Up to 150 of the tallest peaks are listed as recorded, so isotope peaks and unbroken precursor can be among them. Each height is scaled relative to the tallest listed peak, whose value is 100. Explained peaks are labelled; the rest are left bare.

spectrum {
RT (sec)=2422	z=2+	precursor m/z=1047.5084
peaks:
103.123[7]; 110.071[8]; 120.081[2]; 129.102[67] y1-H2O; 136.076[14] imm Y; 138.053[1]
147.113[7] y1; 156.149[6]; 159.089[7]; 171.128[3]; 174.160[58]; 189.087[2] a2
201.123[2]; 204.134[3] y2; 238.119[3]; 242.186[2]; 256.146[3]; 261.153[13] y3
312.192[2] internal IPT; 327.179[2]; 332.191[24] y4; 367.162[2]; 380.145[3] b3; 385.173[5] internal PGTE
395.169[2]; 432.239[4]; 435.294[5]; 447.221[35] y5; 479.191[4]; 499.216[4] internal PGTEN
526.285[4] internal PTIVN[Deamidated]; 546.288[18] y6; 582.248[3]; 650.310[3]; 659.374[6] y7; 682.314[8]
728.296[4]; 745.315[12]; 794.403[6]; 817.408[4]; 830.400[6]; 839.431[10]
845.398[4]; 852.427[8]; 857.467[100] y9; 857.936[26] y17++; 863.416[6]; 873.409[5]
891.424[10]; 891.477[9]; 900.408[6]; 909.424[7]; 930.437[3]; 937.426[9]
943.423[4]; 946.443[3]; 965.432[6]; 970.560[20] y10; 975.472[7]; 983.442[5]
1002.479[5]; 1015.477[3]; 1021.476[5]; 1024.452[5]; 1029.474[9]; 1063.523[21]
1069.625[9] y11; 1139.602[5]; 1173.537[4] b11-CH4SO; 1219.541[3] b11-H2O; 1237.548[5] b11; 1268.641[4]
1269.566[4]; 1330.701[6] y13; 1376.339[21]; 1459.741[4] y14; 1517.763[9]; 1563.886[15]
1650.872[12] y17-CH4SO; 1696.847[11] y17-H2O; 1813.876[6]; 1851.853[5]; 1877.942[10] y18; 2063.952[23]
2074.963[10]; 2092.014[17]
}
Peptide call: TDYPGTENM[Oxidation]VIPTIVN[Deamidated]AGGK, probability 0.99
Mods: oxidation on M9 and deamidation on N16; Elemental formula: C90H144N22O33S; Cleavages seen: 14 of 19; Neutral mass: 2093.002 Da

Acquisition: Digestion enzyme: trypsin.